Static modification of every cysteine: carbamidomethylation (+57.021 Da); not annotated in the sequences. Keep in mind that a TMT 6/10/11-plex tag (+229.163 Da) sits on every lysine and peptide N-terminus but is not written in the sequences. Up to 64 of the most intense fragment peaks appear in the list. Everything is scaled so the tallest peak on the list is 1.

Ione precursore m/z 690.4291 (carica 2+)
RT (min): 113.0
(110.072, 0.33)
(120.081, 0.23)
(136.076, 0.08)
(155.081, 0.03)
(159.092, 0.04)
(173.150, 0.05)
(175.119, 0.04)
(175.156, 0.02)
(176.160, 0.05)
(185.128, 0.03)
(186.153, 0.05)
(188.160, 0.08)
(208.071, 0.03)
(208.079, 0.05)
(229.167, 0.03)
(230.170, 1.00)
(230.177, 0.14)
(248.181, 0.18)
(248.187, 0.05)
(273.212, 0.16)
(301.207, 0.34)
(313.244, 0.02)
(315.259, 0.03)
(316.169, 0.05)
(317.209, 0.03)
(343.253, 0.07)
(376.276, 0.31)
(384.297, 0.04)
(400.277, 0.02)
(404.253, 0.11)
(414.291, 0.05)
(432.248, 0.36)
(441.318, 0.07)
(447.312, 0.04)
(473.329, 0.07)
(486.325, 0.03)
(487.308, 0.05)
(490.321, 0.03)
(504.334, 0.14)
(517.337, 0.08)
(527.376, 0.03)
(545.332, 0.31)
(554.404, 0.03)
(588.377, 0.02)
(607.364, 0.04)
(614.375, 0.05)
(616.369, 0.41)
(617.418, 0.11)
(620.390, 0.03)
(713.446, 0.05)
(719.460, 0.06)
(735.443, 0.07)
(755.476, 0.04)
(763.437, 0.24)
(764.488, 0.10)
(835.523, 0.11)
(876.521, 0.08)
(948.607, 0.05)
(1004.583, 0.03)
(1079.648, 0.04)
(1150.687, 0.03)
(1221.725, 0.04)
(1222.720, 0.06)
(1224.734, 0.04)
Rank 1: AMLAFLQK
Est. probability: 99%
Mass error: +1.8 ppm | Intensity explained: 67% | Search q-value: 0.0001 | From protein: Platelet-activating factor acetylhydrolase 2, cytoplasmic (PAFAH2, Q99487) | Species: Homo sapiens | Observed mass: 1378.844 Da
Explained peaks: Imm-F 120.081, internal LA 185.128, cleaved tag 230.170, a1+ 273.212, b1+ 301.207, internal MLA 316.169, y1+ 376.276, a2+ 404.253, b2+ 432.248, y2-H2O+ 486.325, y2-NH3+ 487.308, y2+ 504.334, a3+ 517.337, b3+ 545.332, a4+ 588.377, b4+ 616.369, y3+ 617.418, a5+ 735.443, b5+ 763.437, y4+ 764.488, y5+ 835.523, b6+ 876.521, y6+ 948.607, b7+ 1004.583, y7+ 1079.648

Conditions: The sample analysed here came from Homo sapiens. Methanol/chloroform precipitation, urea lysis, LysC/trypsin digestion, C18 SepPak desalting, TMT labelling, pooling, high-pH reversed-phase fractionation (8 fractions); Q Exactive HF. The protease here was trypsin. Mass spectrometer: Q Exactive HF. Fragmentation method: HCD.